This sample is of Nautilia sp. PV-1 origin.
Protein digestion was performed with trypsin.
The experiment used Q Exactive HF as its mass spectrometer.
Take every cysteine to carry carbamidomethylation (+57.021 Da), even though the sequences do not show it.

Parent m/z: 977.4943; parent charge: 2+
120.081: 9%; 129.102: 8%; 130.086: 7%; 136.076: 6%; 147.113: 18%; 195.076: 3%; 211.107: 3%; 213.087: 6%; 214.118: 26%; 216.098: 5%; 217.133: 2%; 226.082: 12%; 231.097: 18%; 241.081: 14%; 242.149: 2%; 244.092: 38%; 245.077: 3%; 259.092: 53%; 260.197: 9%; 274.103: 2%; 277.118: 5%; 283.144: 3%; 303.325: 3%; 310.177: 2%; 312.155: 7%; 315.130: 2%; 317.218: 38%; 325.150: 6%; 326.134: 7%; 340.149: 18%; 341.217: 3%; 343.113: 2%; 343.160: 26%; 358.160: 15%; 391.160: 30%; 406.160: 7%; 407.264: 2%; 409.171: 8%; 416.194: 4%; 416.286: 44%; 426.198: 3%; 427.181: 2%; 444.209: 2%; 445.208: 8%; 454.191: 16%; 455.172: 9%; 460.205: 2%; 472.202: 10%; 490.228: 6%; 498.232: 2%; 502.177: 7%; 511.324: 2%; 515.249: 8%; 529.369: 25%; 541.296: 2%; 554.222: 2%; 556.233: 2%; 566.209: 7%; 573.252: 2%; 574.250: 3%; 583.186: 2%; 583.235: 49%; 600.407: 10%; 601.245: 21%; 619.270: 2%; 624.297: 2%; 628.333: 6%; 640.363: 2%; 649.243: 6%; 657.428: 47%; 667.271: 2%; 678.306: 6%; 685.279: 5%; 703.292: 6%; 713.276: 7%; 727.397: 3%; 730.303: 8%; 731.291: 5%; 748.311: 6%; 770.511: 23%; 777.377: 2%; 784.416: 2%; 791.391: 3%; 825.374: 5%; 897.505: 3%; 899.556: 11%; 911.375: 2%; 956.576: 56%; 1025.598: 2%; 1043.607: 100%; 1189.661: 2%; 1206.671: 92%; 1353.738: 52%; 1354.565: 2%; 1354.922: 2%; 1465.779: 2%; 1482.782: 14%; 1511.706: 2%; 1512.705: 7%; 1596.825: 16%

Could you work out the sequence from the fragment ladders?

The precursor has m/z 977.4943 and charge 2+, which gives a neutral mass of 1952.974 Da.

For the y series, read from the C-terminus and start from water plus a proton (19.018):
y1 147.113: +128.095 = K
y2 260.197: +113.084 = L/I
y3 317.218: +57.021 = G
y4 416.286: +99.068 = V
y5 529.369: +113.083 = L/I
y6 600.407: +71.038 = A
y7 657.428: +57.021 = G
y8 770.511: +113.083 = L/I
y9 899.556: +129.045 = E
y10 956.576: +57.020 = G
y11 1043.607: +87.031 = S
y12 1206.671: +163.064 = Y
y13 1353.738: +147.067 = F
y14 1482.782: +129.044 = E
y15 1596.825: +114.043 = N
Intact peptide (MH+) less the final y ion: 357.16 = unidentified residues

b-ion series, N-terminus onward, starting at 1.007 (a proton):
b2 259.092: +258.085 = maybe E + E
b3 358.160: +99.068 = V
b4 472.202: +114.042 = N
b5 601.245: +129.043 = E
b6 748.311: +147.066 = F
b7 911.375: +163.064 = Y
b? 1354.565: +443.190 = unidentified residues

Result: {258.085}VNEFYSGELGALVGLK, incomplete where a mass is shown. Leu and Ile weigh the same, so both are written L.

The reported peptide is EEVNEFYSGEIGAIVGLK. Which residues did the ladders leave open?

258.085: EE, 258.085 by calculation
Whole peptide: calculated 1952.973 Da, measured 1952.974.

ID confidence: 99%
Interpreted peaks:
147.113 → y1
260.197 → y2
317.218 → y3
416.286 → y4
529.369 → y5
600.407 → y6
657.428 → y7
770.511 → y8
899.556 → y9
956.576 → y10
1043.607 → y11
1206.671 → y12
1353.738 → y13
1482.782 → y14
1596.825 → y15
259.092 → b2
358.160 → b3
472.202 → b4
601.245 → b5
748.311 → b6
911.375 → b7
1354.565 → b12
129.102 → y1-H2O
130.086 → y1-NH3
1025.598 → y11-H2O
241.081 → b2-H2O
340.149 → b3-H2O
454.191 → b4-H2O
455.172 → b4-NH3
583.235 → b5-H2O
730.303 → b6-H2O
731.291 → b6-NH3
231.097 → a2
444.209 → a4
573.252 → a5
214.118 → int(VN)
216.098 → int(NE-CO)
226.082 → int(NE-H2O)
242.149 → int(IGA)
244.092 → int(NE)
274.103 → int(SGE)
277.118 → int(EF)
325.150 → int(EVN-H2O)
341.217 → int(GAIV)
343.160 → int(EVN)
391.160 → int(NEF)
490.228 → int(VNEF)
554.222 → int(NEFY)
120.081 → imm F
136.076 → imm Y